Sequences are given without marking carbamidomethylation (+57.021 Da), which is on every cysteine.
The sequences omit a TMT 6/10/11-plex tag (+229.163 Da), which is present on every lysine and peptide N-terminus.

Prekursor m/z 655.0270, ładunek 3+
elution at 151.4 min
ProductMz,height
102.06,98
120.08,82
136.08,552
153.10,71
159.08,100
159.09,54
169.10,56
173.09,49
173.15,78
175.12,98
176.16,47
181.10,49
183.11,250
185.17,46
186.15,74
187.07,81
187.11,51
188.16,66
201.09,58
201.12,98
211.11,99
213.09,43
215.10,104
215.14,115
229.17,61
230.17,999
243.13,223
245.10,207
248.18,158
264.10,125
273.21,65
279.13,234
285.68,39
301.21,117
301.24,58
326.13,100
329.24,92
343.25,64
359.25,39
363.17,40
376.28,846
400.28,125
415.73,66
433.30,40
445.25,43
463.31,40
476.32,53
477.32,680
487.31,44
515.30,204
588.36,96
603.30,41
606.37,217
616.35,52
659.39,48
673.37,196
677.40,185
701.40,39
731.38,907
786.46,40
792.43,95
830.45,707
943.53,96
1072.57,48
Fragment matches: {"376.28": "y1 +K", "477.32": "y2 +T", "606.37": "y3 +E", "677.40": "y4 +A", "792.43": "y5 +D", "301.21": "b1 +A", "400.28": "b2 +V", "515.30": "b3 +D", "616.35": "b4 +T", "731.38": "b5 +D", "830.45": "b6 +V", "943.53": "b7 +I", "1072.57": "b8 +E", "359.25": "y1-NH3", "588.36": "y3-H2O", "659.39": "y4-H2O", "273.21": "a1", "487.31": "a3", "159.08": "int DA-CO", "173.09": "int AE-CO", "187.07": "int DA", "187.11": "int VD-CO", "201.09": "int AE", "215.10": "int VD", "215.14": "int IE-CO", "243.13": "int IE", "102.06": "E immonium", "230.17": "intact tag"}
Proposed sequence: AVDTDVIEVDAETK [very strong]
Molecular formula: C79[13C]8H145N17[15N]2O31
Bond coverage: 13 of 13
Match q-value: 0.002
Neutral mass: 1962.059 Da

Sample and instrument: Source species: Emiliania huxleyi. Protease: trypsin. Spectra were recorded on Q Exactive HF using HCD fragmentation.